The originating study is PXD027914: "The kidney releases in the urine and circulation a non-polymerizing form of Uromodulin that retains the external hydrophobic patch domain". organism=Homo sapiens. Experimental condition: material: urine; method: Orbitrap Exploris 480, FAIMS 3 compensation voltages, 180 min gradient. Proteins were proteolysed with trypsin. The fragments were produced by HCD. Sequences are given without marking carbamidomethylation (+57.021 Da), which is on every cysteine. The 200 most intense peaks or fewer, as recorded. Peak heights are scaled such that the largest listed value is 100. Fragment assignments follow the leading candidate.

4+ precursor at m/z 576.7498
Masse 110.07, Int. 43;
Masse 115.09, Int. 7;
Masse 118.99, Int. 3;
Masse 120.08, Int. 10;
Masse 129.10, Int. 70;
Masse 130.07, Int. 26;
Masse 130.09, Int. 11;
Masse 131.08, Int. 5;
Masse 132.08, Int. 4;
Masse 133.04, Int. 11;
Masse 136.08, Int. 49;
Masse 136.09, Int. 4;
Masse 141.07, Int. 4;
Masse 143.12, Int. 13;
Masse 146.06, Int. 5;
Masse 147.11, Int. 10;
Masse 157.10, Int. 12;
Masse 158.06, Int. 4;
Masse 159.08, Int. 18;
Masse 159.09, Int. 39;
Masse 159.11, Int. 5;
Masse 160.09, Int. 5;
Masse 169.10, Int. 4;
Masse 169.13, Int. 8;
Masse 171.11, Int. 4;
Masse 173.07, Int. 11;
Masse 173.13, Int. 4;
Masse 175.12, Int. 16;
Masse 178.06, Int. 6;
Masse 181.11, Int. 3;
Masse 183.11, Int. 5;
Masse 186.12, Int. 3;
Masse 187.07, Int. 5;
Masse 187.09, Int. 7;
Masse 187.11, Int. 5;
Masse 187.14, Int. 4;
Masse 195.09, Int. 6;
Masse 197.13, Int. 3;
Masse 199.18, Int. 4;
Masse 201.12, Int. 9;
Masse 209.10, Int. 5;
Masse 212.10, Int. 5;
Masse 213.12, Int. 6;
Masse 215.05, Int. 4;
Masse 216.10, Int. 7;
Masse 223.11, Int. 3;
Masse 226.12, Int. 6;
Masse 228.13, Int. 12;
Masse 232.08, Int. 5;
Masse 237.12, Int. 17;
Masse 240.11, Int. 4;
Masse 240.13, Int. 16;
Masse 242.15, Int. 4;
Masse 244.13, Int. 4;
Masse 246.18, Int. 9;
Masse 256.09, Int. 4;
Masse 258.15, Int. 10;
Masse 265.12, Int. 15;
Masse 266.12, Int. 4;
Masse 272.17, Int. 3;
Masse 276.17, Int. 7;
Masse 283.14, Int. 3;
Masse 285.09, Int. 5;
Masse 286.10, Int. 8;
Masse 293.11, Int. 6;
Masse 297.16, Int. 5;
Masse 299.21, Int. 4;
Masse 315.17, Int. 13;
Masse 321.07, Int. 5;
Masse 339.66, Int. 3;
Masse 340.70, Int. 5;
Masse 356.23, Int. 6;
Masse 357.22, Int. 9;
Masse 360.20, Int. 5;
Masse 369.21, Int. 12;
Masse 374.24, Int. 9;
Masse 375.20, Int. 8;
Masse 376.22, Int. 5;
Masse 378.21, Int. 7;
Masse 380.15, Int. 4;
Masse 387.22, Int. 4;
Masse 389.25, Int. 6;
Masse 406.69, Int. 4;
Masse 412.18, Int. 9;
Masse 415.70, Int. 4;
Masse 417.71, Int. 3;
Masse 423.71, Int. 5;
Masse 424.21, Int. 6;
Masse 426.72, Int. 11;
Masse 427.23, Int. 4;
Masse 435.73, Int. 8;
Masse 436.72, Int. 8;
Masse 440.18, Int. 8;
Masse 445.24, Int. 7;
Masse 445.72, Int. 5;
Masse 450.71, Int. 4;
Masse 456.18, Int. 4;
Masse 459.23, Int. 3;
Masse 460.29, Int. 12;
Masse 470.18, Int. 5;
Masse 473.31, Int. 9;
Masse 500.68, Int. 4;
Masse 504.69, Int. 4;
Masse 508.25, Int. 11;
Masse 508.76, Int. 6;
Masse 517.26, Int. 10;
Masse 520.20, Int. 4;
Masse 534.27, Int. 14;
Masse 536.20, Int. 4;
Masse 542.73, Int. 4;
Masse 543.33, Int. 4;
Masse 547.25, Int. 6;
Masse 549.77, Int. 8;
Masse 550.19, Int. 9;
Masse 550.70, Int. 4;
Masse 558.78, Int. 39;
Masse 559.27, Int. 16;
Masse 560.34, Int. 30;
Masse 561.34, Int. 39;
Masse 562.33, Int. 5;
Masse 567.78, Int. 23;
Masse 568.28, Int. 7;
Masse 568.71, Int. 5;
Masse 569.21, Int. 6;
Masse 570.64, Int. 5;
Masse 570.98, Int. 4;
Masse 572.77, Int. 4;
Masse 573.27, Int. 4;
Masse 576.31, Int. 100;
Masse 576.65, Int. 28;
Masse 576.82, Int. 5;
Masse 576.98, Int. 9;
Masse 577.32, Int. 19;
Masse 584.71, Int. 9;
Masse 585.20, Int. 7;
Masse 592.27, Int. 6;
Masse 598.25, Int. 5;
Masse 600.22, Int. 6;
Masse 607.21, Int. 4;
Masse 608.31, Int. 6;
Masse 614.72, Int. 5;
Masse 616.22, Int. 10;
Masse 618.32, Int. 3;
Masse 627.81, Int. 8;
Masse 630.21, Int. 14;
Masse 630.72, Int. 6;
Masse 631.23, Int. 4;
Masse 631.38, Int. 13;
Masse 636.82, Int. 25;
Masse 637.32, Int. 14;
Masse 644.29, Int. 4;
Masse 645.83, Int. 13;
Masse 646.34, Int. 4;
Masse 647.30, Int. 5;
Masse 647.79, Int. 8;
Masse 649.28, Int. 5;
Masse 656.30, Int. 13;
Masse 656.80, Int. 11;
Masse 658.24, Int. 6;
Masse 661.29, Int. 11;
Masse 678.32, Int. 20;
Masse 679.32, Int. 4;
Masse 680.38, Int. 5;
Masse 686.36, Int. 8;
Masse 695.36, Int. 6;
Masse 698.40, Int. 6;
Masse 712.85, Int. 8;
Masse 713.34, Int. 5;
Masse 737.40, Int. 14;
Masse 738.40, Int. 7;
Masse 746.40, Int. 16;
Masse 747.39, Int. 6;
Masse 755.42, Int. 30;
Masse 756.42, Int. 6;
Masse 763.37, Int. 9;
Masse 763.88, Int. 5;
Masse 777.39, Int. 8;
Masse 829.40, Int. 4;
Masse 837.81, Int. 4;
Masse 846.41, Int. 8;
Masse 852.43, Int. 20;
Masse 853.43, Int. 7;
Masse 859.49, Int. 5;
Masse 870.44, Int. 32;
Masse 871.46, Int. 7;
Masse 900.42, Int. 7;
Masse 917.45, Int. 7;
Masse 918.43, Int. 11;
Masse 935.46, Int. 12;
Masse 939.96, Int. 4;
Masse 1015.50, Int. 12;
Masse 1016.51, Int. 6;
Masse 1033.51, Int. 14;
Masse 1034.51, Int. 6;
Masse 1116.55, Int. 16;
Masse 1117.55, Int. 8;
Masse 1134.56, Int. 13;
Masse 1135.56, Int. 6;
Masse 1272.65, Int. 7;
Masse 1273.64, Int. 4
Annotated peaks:
mz,ion
147.11,y1
246.18,y2
374.24,y3
473.31,y4
560.34,y5
631.38,y6
746.40,y7
232.08,b2
440.18,b4
658.24,b5
470.18,b8^2
550.19,b9^2
630.21,b10^2
520.20,b12^3
129.10,y1-H2O
130.09,y1-NH3
356.23,y3-H2O
357.22,y3-NH3
412.18,a4
110.07,imm. H
133.04,imm. C(cam)
159.09,imm. W
160.09,imm. W+i
550.70,b9^2+i
Top hit: ACAHW(+31.99)SGHCCLWDASVQVK
Estimated probability: 75%
Close rivals: another sequence or form (25%)
Precursor neutral mass: 2302.970 Da